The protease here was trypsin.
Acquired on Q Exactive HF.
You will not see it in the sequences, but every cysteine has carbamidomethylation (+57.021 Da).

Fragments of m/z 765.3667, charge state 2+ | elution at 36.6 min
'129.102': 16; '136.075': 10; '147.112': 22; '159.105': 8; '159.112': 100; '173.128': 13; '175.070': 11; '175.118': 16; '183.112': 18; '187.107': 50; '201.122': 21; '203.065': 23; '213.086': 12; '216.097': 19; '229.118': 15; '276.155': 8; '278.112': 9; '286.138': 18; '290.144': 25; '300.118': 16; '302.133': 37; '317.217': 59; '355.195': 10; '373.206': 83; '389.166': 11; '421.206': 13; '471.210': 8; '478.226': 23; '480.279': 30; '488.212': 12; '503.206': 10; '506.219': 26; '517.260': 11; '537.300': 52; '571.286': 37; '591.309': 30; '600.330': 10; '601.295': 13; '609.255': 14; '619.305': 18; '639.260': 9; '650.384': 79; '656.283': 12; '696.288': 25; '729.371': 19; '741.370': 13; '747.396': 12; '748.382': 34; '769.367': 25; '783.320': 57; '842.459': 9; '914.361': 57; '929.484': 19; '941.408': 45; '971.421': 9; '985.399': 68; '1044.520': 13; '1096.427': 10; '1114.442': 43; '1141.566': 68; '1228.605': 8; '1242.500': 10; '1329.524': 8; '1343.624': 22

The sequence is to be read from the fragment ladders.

The precursor appears at m/z 765.3667 with charge 2+; its neutral mass is 1528.719 Da.

y ladder from the C-terminus, baseline water + proton = 19.018:
y1 147.112: +128.094 = K
y2 276.155: +129.043 = E
y3 373.206: +97.051 = P
y5 600.330: +227.124 = a gap that fits A + R, or L/I + N, or Q + V (order open)
y6 729.371: +129.041 = E
y7 842.459: +113.088 = L/I
y8 929.484: +87.025 = S
y9 1044.520: +115.036 = D
y10 1141.566: +97.046 = P
y11 1228.605: +87.039 = S
y12 1343.624: +115.019 = D
Delta (MH+ - last y): 186.10 = a gap that fits S + V (order open)

Start at 1.007 (a proton) and follow the b series from the N-terminus:
b2 187.107: +186.100 = a gap that fits S + V (order open)
b3 302.133: +115.026 = D
b4 389.166: +87.033 = S

Combined: <186.100>DSPDSLE<227.124>PEK. These steps give only the mass of each gap. Any L could be I.

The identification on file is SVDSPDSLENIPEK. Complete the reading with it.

186.100: SV, 186.100 by calculation
227.124: NI, 227.127 by calculation
The peptide's calculated mass is 1528.726 Da.

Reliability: secure, 99%
Peak annotations: 147.11 -> y1, 276.16 -> y2, 373.21 -> y3, 600.33 -> y5, 729.37 -> y6, 842.46 -> y7, 929.48 -> y8, 1044.52 -> y9, 1141.57 -> y10, 571.29 -> y10(2+), 1228.61 -> y11, 1343.62 -> y12, 187.11 -> b2, 302.13 -> b3, 389.17 -> b4, 129.10 -> y1-H2O, 355.20 -> y3-H2O, 159.11 -> a2, 300.12 -> internal-DSP, 656.28 -> internal-PDSLEN